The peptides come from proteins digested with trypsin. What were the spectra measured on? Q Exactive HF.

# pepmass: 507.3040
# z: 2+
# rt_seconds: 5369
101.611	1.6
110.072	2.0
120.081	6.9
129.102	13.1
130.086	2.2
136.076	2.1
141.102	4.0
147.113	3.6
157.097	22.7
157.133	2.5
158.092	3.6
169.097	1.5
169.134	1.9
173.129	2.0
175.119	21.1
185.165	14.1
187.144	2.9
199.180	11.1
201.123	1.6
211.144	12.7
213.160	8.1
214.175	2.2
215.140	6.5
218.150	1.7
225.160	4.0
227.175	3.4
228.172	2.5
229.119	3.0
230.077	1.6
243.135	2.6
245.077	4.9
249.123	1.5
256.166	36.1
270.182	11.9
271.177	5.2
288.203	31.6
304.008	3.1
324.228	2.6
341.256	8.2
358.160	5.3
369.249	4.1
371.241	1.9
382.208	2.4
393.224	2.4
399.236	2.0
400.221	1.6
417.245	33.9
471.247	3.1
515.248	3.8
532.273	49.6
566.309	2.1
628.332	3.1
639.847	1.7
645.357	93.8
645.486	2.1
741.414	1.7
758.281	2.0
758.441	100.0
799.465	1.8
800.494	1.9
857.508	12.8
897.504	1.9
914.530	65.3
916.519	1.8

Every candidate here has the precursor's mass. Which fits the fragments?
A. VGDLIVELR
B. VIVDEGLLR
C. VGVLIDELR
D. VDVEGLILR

VGVLIDELR, listed as C.

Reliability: near certain
Assignments: a2 at 129.102 | b2 at 157.097 | y1-NH3 at 158.092 | y1 at 175.119 | int. VL-CO at 185.165 | int. LI-CO at 199.180 | int. ID-CO at 201.123 | int. VL at 213.160 | int. EL-CO at 215.140 | int. LI at 227.175 | a3 at 228.172 | int. ID at 229.119 | int. EL at 243.135 | int. DE at 245.077 | b3 at 256.166 | int. GVL at 270.182 | y2-NH3 at 271.177 | y2 at 288.203 | a4 at 341.256 | int. IDE at 358.160 | b4 at 369.249 | y3-H2O at 399.236 | y3-NH3 at 400.221 | y3 at 417.245 | int. LIDE at 471.247 | y4-NH3 at 515.248 | y4 at 532.273 | y5-NH3 at 628.332 | y5 at 645.357 | y6-NH3 at 741.414 | y6 at 758.441 | y7 at 857.508 | y8-NH3 at 897.504 | y8 at 914.530